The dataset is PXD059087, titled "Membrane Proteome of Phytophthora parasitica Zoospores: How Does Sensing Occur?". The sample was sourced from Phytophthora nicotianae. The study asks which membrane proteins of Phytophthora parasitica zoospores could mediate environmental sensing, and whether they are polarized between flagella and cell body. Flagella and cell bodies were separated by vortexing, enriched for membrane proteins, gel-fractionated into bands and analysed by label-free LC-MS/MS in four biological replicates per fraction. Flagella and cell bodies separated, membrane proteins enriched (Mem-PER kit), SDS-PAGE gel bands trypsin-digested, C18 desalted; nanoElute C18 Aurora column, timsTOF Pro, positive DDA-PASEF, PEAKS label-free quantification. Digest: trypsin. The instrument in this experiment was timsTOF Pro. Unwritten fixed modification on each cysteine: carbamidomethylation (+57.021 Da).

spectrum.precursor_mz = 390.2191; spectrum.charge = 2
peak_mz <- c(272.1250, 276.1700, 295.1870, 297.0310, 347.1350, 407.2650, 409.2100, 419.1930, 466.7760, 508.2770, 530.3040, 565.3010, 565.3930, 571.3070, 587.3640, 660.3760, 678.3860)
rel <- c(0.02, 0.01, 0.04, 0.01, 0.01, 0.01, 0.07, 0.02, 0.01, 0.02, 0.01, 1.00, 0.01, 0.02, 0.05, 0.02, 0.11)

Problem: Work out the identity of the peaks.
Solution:
419.1930 GN(deam)FV internal
508.2770 y4
565.3010 y5
678.3860 y6

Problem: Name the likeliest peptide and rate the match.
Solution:
  TLGN(deam)FVK (highly likely, 90%)

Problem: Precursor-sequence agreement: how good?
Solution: Computed m/z 390.2185, giving +1.5 ppm error.

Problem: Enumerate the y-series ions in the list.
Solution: y4, y5 and y6.

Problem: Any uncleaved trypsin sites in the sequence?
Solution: There are none.

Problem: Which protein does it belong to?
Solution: Small ribosomal subunit protein uS5 (AM588_10001378, W2GVU1), residues 213 to 219; number of other genes with the same peptide: 1.